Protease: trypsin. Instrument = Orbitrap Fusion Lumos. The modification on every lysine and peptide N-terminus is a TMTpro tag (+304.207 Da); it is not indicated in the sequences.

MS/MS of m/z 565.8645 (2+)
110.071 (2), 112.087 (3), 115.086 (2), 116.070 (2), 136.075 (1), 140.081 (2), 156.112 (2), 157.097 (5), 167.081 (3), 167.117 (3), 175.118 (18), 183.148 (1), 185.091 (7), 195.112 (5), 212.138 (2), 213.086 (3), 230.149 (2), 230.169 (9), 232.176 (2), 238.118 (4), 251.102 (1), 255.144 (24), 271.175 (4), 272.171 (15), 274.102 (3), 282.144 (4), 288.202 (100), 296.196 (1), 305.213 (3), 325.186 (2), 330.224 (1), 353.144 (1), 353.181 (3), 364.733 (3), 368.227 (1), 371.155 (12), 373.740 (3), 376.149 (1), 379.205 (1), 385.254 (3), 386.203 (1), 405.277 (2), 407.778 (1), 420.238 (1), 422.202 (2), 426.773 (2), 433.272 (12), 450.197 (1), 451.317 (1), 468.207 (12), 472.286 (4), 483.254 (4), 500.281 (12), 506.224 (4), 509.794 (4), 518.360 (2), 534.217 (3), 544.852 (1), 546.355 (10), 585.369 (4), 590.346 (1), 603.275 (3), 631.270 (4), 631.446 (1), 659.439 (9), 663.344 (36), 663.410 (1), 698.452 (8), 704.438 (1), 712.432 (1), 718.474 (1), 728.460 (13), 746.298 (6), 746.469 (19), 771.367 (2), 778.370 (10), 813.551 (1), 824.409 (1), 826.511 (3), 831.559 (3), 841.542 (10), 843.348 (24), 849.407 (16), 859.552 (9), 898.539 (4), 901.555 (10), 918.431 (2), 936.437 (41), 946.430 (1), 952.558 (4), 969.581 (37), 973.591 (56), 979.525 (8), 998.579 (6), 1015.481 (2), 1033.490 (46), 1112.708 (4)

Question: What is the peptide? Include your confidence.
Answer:
- QLLSIPR [0.99]

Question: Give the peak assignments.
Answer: {"y1": 175.118, "y2": 272.171, "y3": 385.254, "y4": 472.286, "y5": 585.369, "y6": 698.452, "b1": 433.272, "b2": 546.355, "b3": 659.439, "b4": 746.469, "b5": 859.552, "y2-NH3": 255.144, "y3-NH3": 368.227, "b4-H2O": 728.460, "b5-H2O": 841.542, "a1": 405.277, "a2": 518.360, "a3": 631.446, "a4": 718.474, "a5": 831.559, "imm R-NH3": 112.087, "whole tag": 305.213}

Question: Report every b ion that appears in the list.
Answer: b1, b2, b3, b4 and b5.

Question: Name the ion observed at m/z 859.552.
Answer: m/z 859.552 is labelled b5, which refers to the first 5 residues (QLLSI), charge 1+.

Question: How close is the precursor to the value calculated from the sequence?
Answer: That is an error of +0.1 ppm, since the calculated m/z is 565.8645.